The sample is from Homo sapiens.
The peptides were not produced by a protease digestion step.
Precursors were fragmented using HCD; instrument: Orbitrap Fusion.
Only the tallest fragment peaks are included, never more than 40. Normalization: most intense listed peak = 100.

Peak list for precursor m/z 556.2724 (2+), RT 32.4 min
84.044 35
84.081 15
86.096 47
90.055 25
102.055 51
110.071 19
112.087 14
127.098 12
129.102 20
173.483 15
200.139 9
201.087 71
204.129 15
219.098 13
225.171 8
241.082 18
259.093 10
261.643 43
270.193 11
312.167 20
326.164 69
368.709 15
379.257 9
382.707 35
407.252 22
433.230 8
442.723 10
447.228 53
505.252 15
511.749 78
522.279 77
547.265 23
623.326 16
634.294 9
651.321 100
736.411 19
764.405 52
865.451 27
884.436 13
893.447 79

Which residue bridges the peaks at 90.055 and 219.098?
The step is 129.043; glutamate (E) has residue mass 129.043 and matches it.

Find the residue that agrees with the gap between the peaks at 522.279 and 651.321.
Delta = 129.042; match: glutamate (E) (residue mass 129.043).

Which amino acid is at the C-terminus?
Alanine [A].

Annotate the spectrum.
m/z 90.06: y1 +A
m/z 219.10: y2 +E
m/z 270.19: b2 +RL
m/z 407.25: b3 +H
m/z 522.28: b4 +D
m/z 261.64: b4^2
m/z 651.32: b5 +E
m/z 326.16: b5^2
m/z 764.41: b6 +L
m/z 382.71: b6^2
m/z 893.45: b7 +E
m/z 447.23: b7^2
m/z 511.75: b8^2 +E
m/z 201.09: y2-H2O
m/z 505.25: b4-NH3
m/z 634.29: b5-NH3
m/z 379.26: a3
m/z 623.33: a5
m/z 736.41: a6
m/z 865.45: a7
m/z 547.27: precursor-H2O^2
m/z 241.08: int EE-H2O
m/z 259.09: int EE
m/z 84.04: immonium E-H2O
m/z 86.10: immonium L/I
m/z 102.06: immonium E
m/z 110.07: immonium H
m/z 112.09: immonium R-NH3

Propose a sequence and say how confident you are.
RLHDELEEA
Confidence: very strong

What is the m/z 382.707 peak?
The peak at m/z 382.707 is assigned to b6^2, which represents the first 6 residues (RLHDEL), charge 2+.